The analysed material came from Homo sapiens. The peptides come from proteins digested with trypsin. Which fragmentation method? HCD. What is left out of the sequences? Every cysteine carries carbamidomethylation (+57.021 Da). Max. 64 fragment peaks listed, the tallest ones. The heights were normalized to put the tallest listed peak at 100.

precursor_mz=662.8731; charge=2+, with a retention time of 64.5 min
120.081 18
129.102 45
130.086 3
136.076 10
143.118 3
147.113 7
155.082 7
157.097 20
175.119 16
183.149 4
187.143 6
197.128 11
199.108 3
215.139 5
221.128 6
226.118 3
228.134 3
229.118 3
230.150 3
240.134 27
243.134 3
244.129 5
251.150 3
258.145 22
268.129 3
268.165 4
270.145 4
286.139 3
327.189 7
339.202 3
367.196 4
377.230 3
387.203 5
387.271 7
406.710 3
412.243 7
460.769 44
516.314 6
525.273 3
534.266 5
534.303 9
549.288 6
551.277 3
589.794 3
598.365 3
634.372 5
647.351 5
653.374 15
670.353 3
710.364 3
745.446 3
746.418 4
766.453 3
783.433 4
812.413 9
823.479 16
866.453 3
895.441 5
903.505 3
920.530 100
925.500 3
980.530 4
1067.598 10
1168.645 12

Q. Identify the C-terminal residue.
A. Residue: arginine (R).

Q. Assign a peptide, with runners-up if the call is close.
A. [Carbamyl]-ITFPGLHELVR - firm, 99%

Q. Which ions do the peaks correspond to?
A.
m/z 920.530: y8
m/z 129.102: a1
m/z 460.769: y8^2+
m/z 240.134: b2-H2O
m/z 258.145: b2
m/z 157.097: b1
m/z 120.081: imm(F)
m/z 175.119: y1
m/z 823.479: y7
m/z 653.374: y5
m/z 1168.645: y10
m/z 1067.598: y9
m/z 534.303: y9^2+
m/z 155.082: int PG
m/z 327.189: y5^2+
m/z 412.243: y7^2+
m/z 387.271: y3
m/z 516.314: y4
m/z 215.139: int EL-CO
m/z 647.351: int PGLHEL
m/z 534.266: int PGLHE
m/z 387.203: b3-H2O
m/z 268.165: int PGL
m/z 903.505: y8-NH3
m/z 766.453: y6
m/z 251.150: int LH
m/z 230.150: a2
m/z 243.134: int EL

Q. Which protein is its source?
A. Tyrosine-protein kinase Lck (LCK, P06239), residues 197 to 207.

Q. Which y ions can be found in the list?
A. y1, y3, y4, y5, y6, y7, y8, y9 and y10.

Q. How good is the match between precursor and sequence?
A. m/z calculated: 662.8722. Resulting error: +1.3 ppm.